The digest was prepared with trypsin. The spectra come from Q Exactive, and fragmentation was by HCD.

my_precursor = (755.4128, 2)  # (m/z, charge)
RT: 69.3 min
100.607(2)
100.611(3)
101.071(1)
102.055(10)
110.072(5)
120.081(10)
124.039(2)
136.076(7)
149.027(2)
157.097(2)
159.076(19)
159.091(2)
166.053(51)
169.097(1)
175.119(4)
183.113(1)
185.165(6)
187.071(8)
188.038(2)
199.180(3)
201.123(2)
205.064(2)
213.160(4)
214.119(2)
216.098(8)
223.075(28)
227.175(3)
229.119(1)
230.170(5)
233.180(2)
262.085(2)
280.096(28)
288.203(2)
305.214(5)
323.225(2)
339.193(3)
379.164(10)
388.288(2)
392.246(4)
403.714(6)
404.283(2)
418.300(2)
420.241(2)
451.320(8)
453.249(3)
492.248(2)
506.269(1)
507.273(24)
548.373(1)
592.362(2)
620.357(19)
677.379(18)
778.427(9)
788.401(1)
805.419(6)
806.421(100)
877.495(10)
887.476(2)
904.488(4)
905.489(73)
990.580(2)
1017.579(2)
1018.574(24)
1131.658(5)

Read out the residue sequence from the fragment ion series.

Neutral mass 1508.811 Da (precursor m/z 755.4128, 2+).

y fragments, read from the C-terminus, starting with one water and one proton (19.018):
y1 166.053: +147.035 = M(+15.99)
y2 223.075: +57.022 = G
y3 280.096: +57.021 = G
y4 379.164: +99.068 = V
y5 492.248: +113.084 = L/I
The whole peptide (MH+) lies 1017.57 above the last y ion, matching a stretch that the mass alone does not identify

b ladder (N-terminus first), start = proton (1.007):
b1 392.246: +391.239 = S with the terminal +304.21
b2 507.273: +115.027 = D
b3 620.357: +113.084 = L/I
b4 677.379: +57.022 = G
b5 806.421: +129.042 = E
b6 905.489: +99.068 = V
b7 1018.574: +113.085 = L/I
b8 1131.658: +113.084 = L/I

We match the spectrum to [TMTpro]-SDIGEVILVGGM[Oxidation], calculated mass 1508.808 Da. The mass differences alone cannot distinguish L from I.

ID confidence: very strong
Assignments:
m/z 102.055: imm(E)
m/z 157.097: internal VG
m/z 159.076: y2-CH4SO
m/z 166.053: y1
m/z 185.165: internal VI-CO
m/z 187.071: internal GE
m/z 199.180: internal IL-CO
m/z 201.123: internal DI-CO
m/z 205.064: y2-H2O
m/z 213.160: internal VI
m/z 214.119: internal VGG
m/z 216.098: y3-CH4SO
m/z 223.075: y2
m/z 227.175: internal IL
m/z 229.119: internal DI
m/z 262.085: y3-H2O
m/z 280.096: y3
m/z 305.214: tag ion
m/z 379.164: y4
m/z 392.246: b1
m/z 492.248: y5
m/z 507.273: b2
m/z 592.362: a3
m/z 620.357: b3
m/z 677.379: b4
m/z 778.427: a5
m/z 806.421: b5
m/z 877.495: a6
m/z 887.476: b6-H2O
m/z 905.489: b6
m/z 990.580: a7
m/z 1018.574: b7
m/z 1131.658: b8